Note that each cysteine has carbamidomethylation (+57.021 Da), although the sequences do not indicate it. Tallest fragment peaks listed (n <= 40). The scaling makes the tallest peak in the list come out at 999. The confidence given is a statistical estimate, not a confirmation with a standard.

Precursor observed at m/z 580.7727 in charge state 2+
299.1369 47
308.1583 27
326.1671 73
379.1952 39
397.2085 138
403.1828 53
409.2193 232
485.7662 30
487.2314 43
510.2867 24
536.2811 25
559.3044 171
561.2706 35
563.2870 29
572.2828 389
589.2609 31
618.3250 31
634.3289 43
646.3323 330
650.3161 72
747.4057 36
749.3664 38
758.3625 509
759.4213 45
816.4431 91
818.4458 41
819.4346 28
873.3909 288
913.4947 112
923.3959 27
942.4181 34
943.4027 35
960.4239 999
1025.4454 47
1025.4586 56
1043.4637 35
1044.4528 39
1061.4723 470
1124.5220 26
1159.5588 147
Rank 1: VTSDWYYAR
Confidence: 99%
PTMs: none
Chemical formula: C54H73N13O16
Error: +0.9 ppm
Intensity explained: 63%
Backbone bonds with an ion: 6 of 8
Protein: FYVE and coiled-coil domain-containing protein 1 (FYCO1, Q9BQS8)
Position in protein: 130-138
Taxon: Homo sapiens
Precursor neutral mass: 1159.531 Da
What each peak is:
mz,ion
409.22,y3
572.28,y4
758.36,y5
873.39,y6
960.42,y7
1061.47,y8
403.18,b4
589.26,b5
942.42,y7-H2O
943.40,y7-NH3
1043.46,y8-H2O
1044.45,y8-NH3
561.27,a5

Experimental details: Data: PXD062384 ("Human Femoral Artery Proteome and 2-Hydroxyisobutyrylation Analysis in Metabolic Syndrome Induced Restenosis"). The sample was prepared from Homo sapiens. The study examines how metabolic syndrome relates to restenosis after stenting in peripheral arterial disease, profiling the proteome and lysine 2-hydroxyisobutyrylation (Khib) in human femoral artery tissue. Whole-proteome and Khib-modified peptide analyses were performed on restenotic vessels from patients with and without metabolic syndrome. Proteolysis was carried out with trypsin. The spectra were recorded on timsTOF Pro. The software merged each recognised isotope cluster into one peak at charge 1.